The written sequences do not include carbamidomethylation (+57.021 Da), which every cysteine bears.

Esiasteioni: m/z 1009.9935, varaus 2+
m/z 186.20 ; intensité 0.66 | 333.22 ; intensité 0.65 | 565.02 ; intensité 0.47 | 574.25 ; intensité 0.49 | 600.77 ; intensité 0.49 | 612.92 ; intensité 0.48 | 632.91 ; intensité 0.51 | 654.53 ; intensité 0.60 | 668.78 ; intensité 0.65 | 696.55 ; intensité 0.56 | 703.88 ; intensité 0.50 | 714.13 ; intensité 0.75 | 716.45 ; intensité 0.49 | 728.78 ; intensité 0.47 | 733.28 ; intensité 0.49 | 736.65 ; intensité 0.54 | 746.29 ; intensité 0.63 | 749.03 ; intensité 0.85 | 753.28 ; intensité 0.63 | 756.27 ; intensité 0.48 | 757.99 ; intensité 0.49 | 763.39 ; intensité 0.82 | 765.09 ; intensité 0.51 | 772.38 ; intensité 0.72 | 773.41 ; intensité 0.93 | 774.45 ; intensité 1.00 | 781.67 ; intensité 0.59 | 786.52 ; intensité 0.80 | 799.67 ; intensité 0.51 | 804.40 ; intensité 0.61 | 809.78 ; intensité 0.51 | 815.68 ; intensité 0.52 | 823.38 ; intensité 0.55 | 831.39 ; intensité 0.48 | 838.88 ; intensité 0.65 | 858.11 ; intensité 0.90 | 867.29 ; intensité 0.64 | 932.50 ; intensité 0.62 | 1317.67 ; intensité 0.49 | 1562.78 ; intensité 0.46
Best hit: NVQDGSTTFHSATVAAVGEK 90%
Modified residues: none
Chemical formula: C85H135N25O32
Monoisotopic mass: 2017.9705 Da
Protein match: pectinesterase (A0A3Q7GM93)
Location: 340-359
Species: Solanum lycopersicum
Stretches of unproven order: N1-D4, S6-T7, T8-H10, S11-A12, T13-V14, A15-V17, G18-K20
Assignments: 186.20 = a2 | 333.22 = y3 | 574.25 = y6 | 753.28 = y15^2 | 774.45 = y8 | 932.50 = y10 | 1317.67 = y13 | 1562.78 = y16

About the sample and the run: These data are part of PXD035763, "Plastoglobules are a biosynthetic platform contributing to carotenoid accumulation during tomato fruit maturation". In terms of species, the sample is from Solanum lycopersicum. Plastoglobules were isolated from chloroplasts of mature green tomato fruit and chromoplasts of ripe red fruit. Their proteomes were compared to test whether chromoplast plastoglobules act as a carotenoid biosynthesis platform. Two independent biological replicates were analysed per plastid type. Proteins were subjected to digestion with trypsin. Tandem mass spectra were obtained on Orbitrap Exploris 480. Fragment masses are of low resolution, good to about 0.5 m/z.